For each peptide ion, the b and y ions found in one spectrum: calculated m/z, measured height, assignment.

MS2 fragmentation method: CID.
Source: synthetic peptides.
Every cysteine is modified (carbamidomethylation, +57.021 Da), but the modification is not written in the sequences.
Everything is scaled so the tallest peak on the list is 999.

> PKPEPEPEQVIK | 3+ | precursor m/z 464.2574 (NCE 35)
147.1128 20 y1
226.1550 50 b2
260.1969 10 y2
275.1552 50 b5++
339.6765 729 b6++
357.2133 999 y6++
359.2653 20 y3
388.2029 20 b7++
452.2504 220 b4
470.2609 40 y8++
487.3239 40 y4
516.7535 20 b9++
566.2877 60 b10++
583.3086 120 y10++
616.3665 50 y5
622.8297 30 b11++
647.3561 30 y11++
678.3457 230 b6
713.4192 729 y6
842.4618 10 y7
939.5146 20 y8

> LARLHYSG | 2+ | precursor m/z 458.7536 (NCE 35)
163.0713 50 y2
296.1899 100 b5++
326.1347 190 y3
341.2296 60 b3
366.6930 20 y6++
377.7216 999 b6++
402.2116 40 y7++
421.2376 889 b7++
576.2776 20 y5
591.3726 629 b5
732.3787 30 y6
754.4359 100 b6
803.4158 10 y7

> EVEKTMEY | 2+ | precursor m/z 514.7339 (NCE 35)
182.0812 999 y1
229.1183 64 b2
294.1554 42 b5++
311.1237 276 y2
400.6784 64 y6++
424.1969 64 b7++
442.1642 106 y3
450.2126 21 y7++
486.2558 21 b4
543.2119 340 y4
671.3069 383 y5
718.3440 42 b6
800.3495 255 y6
847.3866 234 b7

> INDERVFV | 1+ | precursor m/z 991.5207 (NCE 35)
520.3242 150 y4
628.3049 110 b5
649.3668 999 y5
727.3734 40 b6
764.3937 40 y6
874.4418 90 b7

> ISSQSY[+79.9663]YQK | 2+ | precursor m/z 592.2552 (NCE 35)
201.1234 170 b2
275.1714 40 y2
288.1554 10 b3
416.2140 80 b4
438.2347 180 y3
448.6811 100 y6++
492.1971 929 y7++
503.2460 40 b5
535.7131 430 y8++
681.2643 320 y4
746.2756 60 b6
768.2964 999 y5
896.3550 80 y6
909.3390 50 b7
983.3870 809 y7
1037.3976 180 b8
1070.4191 350 y8

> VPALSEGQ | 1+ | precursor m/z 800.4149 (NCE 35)
268.1656 80 b3
333.1405 40 y3
381.2496 320 b4
420.1725 190 y4
468.2816 270 b5
533.2566 390 y5
597.3243 999 b6
604.2937 130 y6
654.3457 729 b7
701.3464 559 y7

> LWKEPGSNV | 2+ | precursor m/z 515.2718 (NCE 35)
232.1292 10 y2
300.1707 340 b2
399.7109 10 b7++
428.2656 40 b3
456.7323 140 b8++
458.7298 70 y8++
473.2354 160 y5
557.3082 120 b4
602.2780 50 y6
730.3730 999 y7
798.4145 30 b7
912.4574 10 b8
916.4523 80 y8

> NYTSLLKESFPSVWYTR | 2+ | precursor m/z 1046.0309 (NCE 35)
379.1612 30 b3
439.2299 50 y3
466.1932 10 b4
475.2531 10 b8++
518.7691 20 b9++
528.2691 10 y8++
571.7851 20 y9++
579.2773 70 b5
592.3033 10 b10++
625.3093 230 y4
640.8297 30 b11++
684.3457 30 b12++
692.3614 130 b6
700.3539 30 y11++
724.3777 30 y5
733.8799 20 b13++
756.8959 30 y12++
811.4097 70 y6
813.4379 50 y13++
820.4564 30 b7
826.9196 20 b14++
856.9540 80 y14++
907.4778 230 y15++
908.4625 999 y7
949.4989 280 b8
958.9751 30 b16++
989.0095 90 y16++
1036.5310 300 b9
1055.5309 370 y8
1142.5629 649 y9
1183.5994 170 b10
1271.6055 939 y10
1280.6521 20 b11
1367.6842 10 b12
1399.7004 709 y11
1466.7526 80 b13
1512.7845 270 y12
1625.8687 40 y13
1652.8319 30 b14
1712.9006 50 y14
1813.9484 20 y15
1815.8953 20 b15
1916.9429 30 b16

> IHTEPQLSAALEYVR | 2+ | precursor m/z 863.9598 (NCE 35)
251.1503 90 b2
352.1979 60 b3
437.2507 60 y3
453.7376 10 b8++
481.2405 140 b4
566.2933 40 y4
623.8431 30 y11++
679.3774 40 y5
688.3644 10 y12++
706.3519 30 b6
750.4145 60 y6
807.4177 220 y14++
819.4359 70 b7
821.4516 80 y7
906.4680 30 b8
908.4836 130 y8
977.5051 30 b9
1021.5677 60 y9
1048.5422 30 b10
1149.6262 20 y10
1161.6262 30 b11
1246.6790 999 y11
1290.6688 70 b12
1375.7216 220 y12
1453.7322 20 b13
1476.7693 490 y13
1552.8005 30 b14